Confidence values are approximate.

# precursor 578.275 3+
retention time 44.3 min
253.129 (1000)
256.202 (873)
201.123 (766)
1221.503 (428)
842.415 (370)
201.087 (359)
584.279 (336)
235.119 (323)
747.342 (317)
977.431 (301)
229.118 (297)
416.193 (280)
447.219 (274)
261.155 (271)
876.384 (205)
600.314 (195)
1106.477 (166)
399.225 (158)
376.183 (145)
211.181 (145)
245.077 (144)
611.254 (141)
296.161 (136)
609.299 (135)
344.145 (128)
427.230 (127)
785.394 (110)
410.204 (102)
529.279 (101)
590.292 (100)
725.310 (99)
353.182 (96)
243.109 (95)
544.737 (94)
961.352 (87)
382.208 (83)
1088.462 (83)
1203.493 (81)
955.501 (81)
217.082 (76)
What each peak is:
261.155: y3+
376.183: y4+
447.219: y5+
584.279: y6+
747.342: y7+
876.384: y8+
977.431: y9+
1106.477: y10+
1221.503: y11+
611.254: y11++
725.310: y13++
399.225: b3+
1088.462: y10-H2O+
544.737: y10-H2O++
1203.493: y11-H2O+
256.202: a2+
201.123: int(LD-CO)
217.082: int(DE-CO)
229.118: int(LD)
245.077: int(DE)
344.145: int(DID)
Putative peptide: (cam)-LLDIDETEYHADGGK
Probability correct: 70%
Measured neutral mass: 1731.803 Da

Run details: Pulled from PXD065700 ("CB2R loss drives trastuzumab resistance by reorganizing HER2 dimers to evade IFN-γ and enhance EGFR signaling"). The sample was taken from Homo sapiens. Sample conditions: strain: HEK293T; material: cells; genotype: HER2 overexpression. Proteins were subjected to digestion with trypsin. For these measurements the instrument was Q Exactive and fragmentation was done by HCD.